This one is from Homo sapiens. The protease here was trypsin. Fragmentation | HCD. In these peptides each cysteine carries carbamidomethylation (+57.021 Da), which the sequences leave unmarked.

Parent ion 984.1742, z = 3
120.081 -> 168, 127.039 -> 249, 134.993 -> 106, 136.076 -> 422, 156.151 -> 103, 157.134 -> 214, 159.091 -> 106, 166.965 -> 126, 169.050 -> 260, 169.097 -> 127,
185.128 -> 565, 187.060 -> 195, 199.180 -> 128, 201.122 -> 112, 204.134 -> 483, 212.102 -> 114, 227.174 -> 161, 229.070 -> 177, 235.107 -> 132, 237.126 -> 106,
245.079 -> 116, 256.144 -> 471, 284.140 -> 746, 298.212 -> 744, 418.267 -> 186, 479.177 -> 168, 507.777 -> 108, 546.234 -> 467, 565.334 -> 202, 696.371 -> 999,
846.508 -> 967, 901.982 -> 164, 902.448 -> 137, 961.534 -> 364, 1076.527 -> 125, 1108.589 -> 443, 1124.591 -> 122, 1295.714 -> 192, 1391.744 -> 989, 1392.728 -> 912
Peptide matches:
1. AIIISGGPNSVYAEDAPWFDPAIFTIGK isolated at M+1 90%
Modified residues: none | Calculated mass: 2948.4960 Da | Matched intensity: 72% | Bond coverage: 8 of 27 | Species: Homo sapiens | Measured neutral mass: 2949.501 Da (M+1 peak) | Stretches of unproven order: A1-I2, I4-A16, P17-F19, P21-I23, T25-I26, G27-K28
Ions assigned:
- y2+, 204.134
- y4+, 418.267
- y5+, 565.334
- y8+, 846.508
- y9+, 961.534
- y12+, 1391.744
- y12++, 696.371
- b2+, 185.128
- b3+, 298.212
- y4-NH3++, 201.122
- a2+, 157.134
- internal AP, 169.097
- internal II-CO, 199.180
- internal PN, 212.102
- internal II, 227.174
- internal YA, 235.107
- internal ED, 245.079
- internal PW-CO, 256.144
- internal PW, 284.140
- internal YAED, 479.177
- internal PWFD, 546.234
- F immonium, 120.081
- Y immonium, 136.076
- W immonium, 159.091